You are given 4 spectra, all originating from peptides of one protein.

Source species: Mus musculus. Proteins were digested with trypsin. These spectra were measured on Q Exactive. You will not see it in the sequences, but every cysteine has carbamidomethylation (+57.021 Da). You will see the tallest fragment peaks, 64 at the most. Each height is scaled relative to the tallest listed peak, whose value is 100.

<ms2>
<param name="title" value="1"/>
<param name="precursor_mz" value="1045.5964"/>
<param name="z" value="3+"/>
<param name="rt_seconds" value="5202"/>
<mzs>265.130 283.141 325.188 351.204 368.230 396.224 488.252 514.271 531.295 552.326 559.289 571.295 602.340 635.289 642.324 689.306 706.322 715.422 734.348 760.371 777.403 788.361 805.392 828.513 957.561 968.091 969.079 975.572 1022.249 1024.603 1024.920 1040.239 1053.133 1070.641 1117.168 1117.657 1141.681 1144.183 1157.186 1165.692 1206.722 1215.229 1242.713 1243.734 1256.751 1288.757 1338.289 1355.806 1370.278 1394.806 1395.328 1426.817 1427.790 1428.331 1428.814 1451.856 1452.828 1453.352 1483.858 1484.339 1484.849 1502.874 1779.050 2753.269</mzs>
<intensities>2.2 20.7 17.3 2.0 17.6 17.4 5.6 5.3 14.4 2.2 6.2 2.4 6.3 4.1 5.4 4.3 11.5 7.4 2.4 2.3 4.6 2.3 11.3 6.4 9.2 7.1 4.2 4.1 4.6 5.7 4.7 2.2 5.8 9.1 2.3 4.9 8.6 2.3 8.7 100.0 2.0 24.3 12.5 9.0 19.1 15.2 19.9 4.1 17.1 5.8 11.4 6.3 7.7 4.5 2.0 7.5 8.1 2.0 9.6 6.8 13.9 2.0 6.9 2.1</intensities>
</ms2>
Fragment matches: 265.130 [b(3)-H2O], 283.141 [b(3)], 325.188 [int PNL], 368.230 [a(4)], 396.224 [b(4)], 488.252 [int PNLY], 514.271 [y(4)-NH3], 531.295 [y(4)], 552.326 [int PQGIR], 559.289 [b(5)], 602.340 [y(5)], 635.289 [int PNLYM(ox)], 642.324 [b(6)-CH4SO], 689.306 [b(6)-NH3], 706.322 [b(6)], 715.422 [y(6)], 777.403 [a(7)], 788.361 [b(7)-NH3], 805.392 [b(7)], 828.513 [y(7)], 957.561 [y(8)], 968.091 [y(17)²⁺], 1053.133 [y(19)²⁺], 1070.641 [y(9)], 1117.168 [y(20)²⁺], 1141.681 [y(10)], 1157.186 [y(21)-NH3²⁺], 1165.692 [y(21)²⁺], 1206.722 [y(22)-NH3²⁺], 1215.229 [y(22)²⁺], 1242.713 [y(11)], 1256.751 [y(23)-CH4SO²⁺], 1288.757 [y(23)²⁺], 1355.806 [y(12)], 1370.278 [y(24)²⁺], 1426.817 [y(25)²⁺], 1483.858 [y(13)], 1779.050 [y(16)]
Top hit: APNLYM(ox)VPQGIRPVVQLTAIEILAWGLR (secure)

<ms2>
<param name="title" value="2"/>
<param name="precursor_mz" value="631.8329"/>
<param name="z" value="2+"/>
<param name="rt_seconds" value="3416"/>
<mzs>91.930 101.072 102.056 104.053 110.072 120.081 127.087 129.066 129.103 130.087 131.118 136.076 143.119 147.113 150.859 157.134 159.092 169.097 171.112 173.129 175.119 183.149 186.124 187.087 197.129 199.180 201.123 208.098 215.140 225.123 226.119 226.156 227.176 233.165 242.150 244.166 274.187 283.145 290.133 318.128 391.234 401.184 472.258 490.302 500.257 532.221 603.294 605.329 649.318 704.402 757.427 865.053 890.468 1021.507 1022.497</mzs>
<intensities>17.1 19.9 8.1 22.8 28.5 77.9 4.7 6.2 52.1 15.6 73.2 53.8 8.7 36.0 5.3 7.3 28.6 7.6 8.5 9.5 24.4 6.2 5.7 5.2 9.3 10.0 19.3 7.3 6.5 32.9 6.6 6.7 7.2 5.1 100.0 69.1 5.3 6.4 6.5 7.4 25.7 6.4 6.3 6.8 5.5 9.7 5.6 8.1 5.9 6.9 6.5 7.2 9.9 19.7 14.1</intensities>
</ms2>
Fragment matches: 101.072 [immonium Q], 104.053 [immonium M], 120.081 [immonium F], 129.103 [y(1)-H2O], 130.087 [y(1)-NH3], 147.113 [y(1)], 159.092 [immonium W], 225.123 [b(2)-NH3], 226.156 [y(2)-H2O], 242.150 [b(2)], 244.166 [y(2)], 290.133 [int MW-CO], 318.128 [int MW], 391.234 [y(3)], 401.184 [int WVD], 490.302 [y(4)], 532.221 [int MWVD], 605.329 [y(5)], 704.402 [y(6)], 890.468 [y(7)], 1021.507 [y(8)]
Top hit: LQMWVDVFPK (secure)

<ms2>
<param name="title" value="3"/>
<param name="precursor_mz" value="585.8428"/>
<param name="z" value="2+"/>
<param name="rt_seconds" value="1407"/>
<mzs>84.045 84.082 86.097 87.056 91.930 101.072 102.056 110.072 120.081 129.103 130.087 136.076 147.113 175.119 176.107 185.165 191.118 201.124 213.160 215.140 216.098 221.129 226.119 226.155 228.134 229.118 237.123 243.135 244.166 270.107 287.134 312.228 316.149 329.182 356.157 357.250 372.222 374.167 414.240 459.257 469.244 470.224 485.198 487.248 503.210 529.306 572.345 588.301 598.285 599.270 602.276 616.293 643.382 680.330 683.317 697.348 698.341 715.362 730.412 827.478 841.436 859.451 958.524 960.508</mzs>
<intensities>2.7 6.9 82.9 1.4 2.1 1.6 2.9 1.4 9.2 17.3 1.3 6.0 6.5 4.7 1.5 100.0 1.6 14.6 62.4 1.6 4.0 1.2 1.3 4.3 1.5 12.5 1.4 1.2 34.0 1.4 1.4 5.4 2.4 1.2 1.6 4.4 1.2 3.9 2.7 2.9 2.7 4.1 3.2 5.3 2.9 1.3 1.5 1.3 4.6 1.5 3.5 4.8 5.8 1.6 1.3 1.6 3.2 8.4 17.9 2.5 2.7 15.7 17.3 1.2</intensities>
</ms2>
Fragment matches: 84.045 [immonium E-H2O], 84.082 [immonium K-NH3], 86.097 [immonium L/I], 87.056 [immonium N], 102.056 [immonium E], 129.103 [y(1)-H2O], 130.087 [y(1)-NH3], 147.113 [y(1)], 185.165 [a(2)], 201.124 [int VE-CO], 213.160 [b(2)], 216.098 [int TN], 226.155 [y(2)-H2O], 228.134 [int NI], 229.118 [int VE], 244.166 [y(2)], 287.134 [int ATN], 312.228 [b(3)], 316.149 [int VES], 329.182 [int TNI], 357.250 [y(3)], 374.167 [int SATN], 572.345 [y(5)], 643.382 [y(6)], 730.412 [y(7)], 841.436 [y(8)-H2O], 859.451 [y(8)], 958.524 [y(9)]
Top hit: VIVESATNIPK (secure)

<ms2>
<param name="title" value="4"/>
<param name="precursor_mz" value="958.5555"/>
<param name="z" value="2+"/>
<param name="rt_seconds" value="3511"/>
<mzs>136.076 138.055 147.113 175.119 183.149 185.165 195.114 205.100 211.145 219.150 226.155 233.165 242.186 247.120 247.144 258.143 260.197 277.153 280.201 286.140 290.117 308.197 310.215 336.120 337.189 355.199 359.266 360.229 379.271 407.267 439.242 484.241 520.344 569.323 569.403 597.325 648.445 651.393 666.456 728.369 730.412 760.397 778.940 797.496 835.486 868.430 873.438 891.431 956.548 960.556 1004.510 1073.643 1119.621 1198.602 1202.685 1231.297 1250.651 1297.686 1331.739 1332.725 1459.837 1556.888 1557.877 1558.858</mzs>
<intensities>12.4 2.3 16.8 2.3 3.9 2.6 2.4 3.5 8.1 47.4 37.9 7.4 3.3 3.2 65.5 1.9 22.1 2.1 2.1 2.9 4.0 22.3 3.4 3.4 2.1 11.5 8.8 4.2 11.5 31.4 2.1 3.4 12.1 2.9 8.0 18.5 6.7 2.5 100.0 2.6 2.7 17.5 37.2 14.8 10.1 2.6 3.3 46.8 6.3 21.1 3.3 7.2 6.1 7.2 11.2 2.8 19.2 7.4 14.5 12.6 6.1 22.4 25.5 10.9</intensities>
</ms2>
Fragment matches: 136.076 [immonium Y], 147.113 [y(1)], 183.149 [int LP-CO], 195.114 [int PP], 211.145 [int LP], 219.150 [a(2)], 226.155 [int PK], 242.186 [y(2)-H2O], 247.144 [b(2)], 258.143 [int KE], 260.197 [y(2)], 277.153 [int LY], 308.197 [int PPL], 310.215 [int PLV], 337.189 [int PKE-H2O], 355.199 [int PKE], 359.266 [y(3)], 360.229 [b(3)], 407.267 [int PPLV], 484.241 [int PKEE], 569.403 [y(5)], 597.325 [int PKEEL], 666.456 [y(6)], 730.412 [y(12)²⁺], 778.940 [y(13)²⁺], 797.496 [y(7)], 835.486 [y(14)²⁺], 956.548 [b(8)], 960.556 [y(8)], 1073.643 [y(9)], 1202.685 [y(10)], 1250.651 [b(10)], 1331.739 [y(11)], 1459.837 [y(12)], 1556.888 [y(13)]
Top hit: VFLPKEELYMPPLVIK (secure)

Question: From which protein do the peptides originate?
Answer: Myoferlin (Myof, Q69ZN7).